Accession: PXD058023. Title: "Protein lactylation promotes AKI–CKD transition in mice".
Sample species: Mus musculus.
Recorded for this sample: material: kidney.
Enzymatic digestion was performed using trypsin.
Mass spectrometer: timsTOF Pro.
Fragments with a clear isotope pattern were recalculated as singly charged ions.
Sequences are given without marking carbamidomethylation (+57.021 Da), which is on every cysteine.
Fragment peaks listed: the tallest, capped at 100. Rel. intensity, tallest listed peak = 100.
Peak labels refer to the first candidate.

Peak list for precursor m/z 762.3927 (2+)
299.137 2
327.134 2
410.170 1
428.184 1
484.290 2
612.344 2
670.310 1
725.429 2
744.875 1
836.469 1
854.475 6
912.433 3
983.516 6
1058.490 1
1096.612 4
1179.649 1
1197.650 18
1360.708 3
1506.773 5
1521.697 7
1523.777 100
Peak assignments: y3+ 484.290 | y4+ 612.344 | y5+ 725.429 | y6+ 854.475 | y7+ 983.516 | y8+ 1096.612 | y9+ 1197.650 | y10+ 1360.708 | b2+ 327.134 | b3+ 428.184 | b5+ 670.310 | b7+ 912.433 | y6-H2O+ 836.469 | y9-H2O+ 1179.649 | b3-H2O+ 410.170 | a2+ 299.137 | precursor+ 1523.777
Likeliest peptide: YYTLEEIQK(lac)HK (moderate)
Observed mass: 1522.771 Da